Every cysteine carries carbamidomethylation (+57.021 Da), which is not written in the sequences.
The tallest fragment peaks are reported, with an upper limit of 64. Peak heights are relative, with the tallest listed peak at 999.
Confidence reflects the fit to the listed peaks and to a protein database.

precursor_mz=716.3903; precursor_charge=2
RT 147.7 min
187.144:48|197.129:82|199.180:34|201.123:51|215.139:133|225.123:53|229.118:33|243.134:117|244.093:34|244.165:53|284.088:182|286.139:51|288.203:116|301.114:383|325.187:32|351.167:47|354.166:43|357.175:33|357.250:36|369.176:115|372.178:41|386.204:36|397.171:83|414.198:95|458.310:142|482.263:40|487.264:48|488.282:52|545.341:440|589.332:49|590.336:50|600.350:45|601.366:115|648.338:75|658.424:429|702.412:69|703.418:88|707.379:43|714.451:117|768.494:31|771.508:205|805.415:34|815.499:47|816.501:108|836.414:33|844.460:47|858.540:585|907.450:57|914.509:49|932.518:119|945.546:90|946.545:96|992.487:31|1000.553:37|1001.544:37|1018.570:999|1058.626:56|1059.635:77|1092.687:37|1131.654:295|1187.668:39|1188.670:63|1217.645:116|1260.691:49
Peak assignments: 201.123 (int. SL); 244.093 (int. N[Deamidated]Q); 284.088 (b3-17); 288.203 (y2); 301.114 (b3); 357.175 (int. N[Deamidated]QL); 386.204 (a4); 397.171 (b4-17); 414.198 (b4); 458.310 (y4); 545.341 (y5); 658.424 (y6); 707.379 (prec-18^2); 771.508 (y7); 858.540 (y8); 1000.553 (y9-18); 1001.544 (y9-17); 1018.570 (y9); 1131.654 (y10)
Ranking:
  GN[Deamidated]QLCSLISGIIR - 0.55
  GNQ[Deamidated]LCSLISGIIR - 0.40
The fragments leave the site open.
Source protein: mRNA export factor GLE1 (GLE1, Q53GS7)
Protein positions: 283-295
Taxon: Homo sapiens
Measured neutral mass: 1430.766 Da

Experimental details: Sampled organism(s): Homo sapiens. Conditions of this sample: run type: fraction series; material: cell lysate tryptic digest; method: 2D SCX-RP UHPLC-MS/MS, long gradients; fraction: SCX 20 mM salt step. The proteins underwent trypsin digestion. Ion dissociation was performed by HCD.